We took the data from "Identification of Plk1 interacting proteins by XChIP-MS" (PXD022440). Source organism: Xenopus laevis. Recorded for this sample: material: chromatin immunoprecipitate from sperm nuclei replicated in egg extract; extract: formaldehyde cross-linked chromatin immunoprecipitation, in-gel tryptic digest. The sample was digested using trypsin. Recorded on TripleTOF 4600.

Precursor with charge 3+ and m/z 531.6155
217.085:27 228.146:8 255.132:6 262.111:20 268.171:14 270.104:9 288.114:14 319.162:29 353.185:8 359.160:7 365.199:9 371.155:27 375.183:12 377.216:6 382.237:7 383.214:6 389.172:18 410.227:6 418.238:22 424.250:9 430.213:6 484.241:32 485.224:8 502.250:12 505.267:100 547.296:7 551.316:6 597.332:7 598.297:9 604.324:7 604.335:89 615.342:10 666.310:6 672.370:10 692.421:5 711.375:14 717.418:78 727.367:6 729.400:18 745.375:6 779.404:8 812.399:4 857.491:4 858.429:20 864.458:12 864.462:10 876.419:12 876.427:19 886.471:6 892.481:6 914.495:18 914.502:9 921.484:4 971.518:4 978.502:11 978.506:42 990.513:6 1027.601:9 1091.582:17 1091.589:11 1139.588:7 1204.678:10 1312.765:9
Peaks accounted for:
m/z 319.162: y3 +GDK
m/z 418.238: y4 +V
m/z 505.267: y5 +S
m/z 604.335: y6 +V
m/z 717.418: y7 +I
m/z 864.458: y8 +M(+15.99)
m/z 921.484: y9 +G
m/z 978.502: y10 +G
m/z 1091.582: y11 +L
m/z 1204.678: y12 +I
m/z 217.085: b2 +TD
m/z 389.172: b4 +AT
m/z 502.250: b5 +I
m/z 615.342: b6 +L
m/z 672.370: b7 +G
m/z 876.419: b9 +GM(+15.99)
m/z 914.502: y10-CH4SO
m/z 1312.765: y14-CH4SO
m/z 371.155: b4-H2O
m/z 484.241: b5-H2O
m/z 597.332: b6-H2O
m/z 711.375: b8-H2O
m/z 359.160: internal SVGD
Ranking:
#1 TDATILGGM(+15.99)IVSVGDK (99%)
Mods: oxidation on M9; Elemental formula: C67H117N17O25S; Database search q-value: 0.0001; Measured neutral mass: 1591.825 Da; Order not fixed by the main ion series: T1-D2, A3-T4, G14-K16